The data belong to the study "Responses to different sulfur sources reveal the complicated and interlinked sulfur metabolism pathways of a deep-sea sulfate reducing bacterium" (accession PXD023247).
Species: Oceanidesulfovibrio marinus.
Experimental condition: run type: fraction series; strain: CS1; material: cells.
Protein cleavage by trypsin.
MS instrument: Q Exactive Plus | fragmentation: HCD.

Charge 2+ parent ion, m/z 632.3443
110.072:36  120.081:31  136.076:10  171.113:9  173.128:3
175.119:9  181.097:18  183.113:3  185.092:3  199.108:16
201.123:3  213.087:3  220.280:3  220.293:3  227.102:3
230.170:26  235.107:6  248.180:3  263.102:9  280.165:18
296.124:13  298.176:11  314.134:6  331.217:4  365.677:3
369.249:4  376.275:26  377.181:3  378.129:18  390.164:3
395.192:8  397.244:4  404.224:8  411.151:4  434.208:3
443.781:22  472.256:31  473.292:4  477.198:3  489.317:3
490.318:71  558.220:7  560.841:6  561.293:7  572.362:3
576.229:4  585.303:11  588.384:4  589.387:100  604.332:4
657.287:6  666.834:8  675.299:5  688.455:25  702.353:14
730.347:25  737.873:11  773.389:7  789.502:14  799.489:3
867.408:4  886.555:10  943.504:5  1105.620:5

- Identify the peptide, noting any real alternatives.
  FDDPTVVNK(+229.16) (secure, 99%)

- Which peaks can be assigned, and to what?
  y3 (589.387); y2 (490.318); F immonium (120.081); whole tag (230.170); y1 (376.275); y4 (688.455); y6^2 (443.781); b3 (378.129); internal PT-H2O (181.097); internal PTV-H2O (280.165); internal PT (199.108); y5 (789.502); internal DPT-H2O (296.124); internal PTV (298.176); y6 (886.555); b2 (263.102); internal PT-CO (171.113); b5-H2O (558.220); a2 (235.107); internal DPT (314.134); b6-H2O (657.287); b6 (675.299); internal PTVV (397.244); b5 (576.229); y2-NH3 (473.292); internal TV (201.123); internal TV-CO (173.128); internal TV-H2O (183.113); y3-NH3 (572.362); internal DP-CO (185.092); internal DP (213.087)

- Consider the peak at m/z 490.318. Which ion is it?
  The peak at m/z 490.318 belongs to y2, i.e. the last 2 residues (NK), charge 1+.

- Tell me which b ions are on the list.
  b2, b3, b5 and b6.